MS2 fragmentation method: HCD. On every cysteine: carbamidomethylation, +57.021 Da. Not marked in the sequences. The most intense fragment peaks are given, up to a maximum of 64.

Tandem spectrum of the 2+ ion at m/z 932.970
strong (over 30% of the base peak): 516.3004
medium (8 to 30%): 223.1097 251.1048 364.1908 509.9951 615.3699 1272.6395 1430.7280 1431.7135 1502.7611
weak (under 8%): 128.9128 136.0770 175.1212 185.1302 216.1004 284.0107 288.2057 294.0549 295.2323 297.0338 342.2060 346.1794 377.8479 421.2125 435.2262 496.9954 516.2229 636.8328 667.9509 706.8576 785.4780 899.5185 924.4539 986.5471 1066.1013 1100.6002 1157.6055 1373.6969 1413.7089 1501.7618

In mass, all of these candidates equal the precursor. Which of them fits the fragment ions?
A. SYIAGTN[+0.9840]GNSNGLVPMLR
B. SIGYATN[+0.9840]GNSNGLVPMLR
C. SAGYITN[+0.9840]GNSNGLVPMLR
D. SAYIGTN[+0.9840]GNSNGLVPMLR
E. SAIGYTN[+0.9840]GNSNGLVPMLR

Select A (SYIAGTN[+0.9840]GNSNGLVPMLR). Number of matched b and y ions: 17 for A, 13 for B, 13 for C, 14 for D and 12 for E.

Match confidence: 0.99
Fragment assignments:
175.1212 y1 +R
288.2057 y2 +L
516.3004 y4 +PM
615.3699 y5 +V
785.4780 y7 +GL
899.5185 y8 +N
986.5471 y9 +S
1100.6002 y10 +N
1157.6055 y11 +G
1272.6395 y12 +N[+0.9840]
636.8328 y12++
1373.6969 y13 +T
1430.7280 y14 +G
1501.7618 y15 +A
251.1048 b2 +SY
364.1908 b3 +I
435.2262 b4 +A
1413.7089 y14-NH3
706.8576 y14-H2O++
346.1794 b3-H2O
223.1097 a2
924.4539 p-NH3++
185.1302 int(IA)
136.0770 imm. Y
1502.7611 y15 13C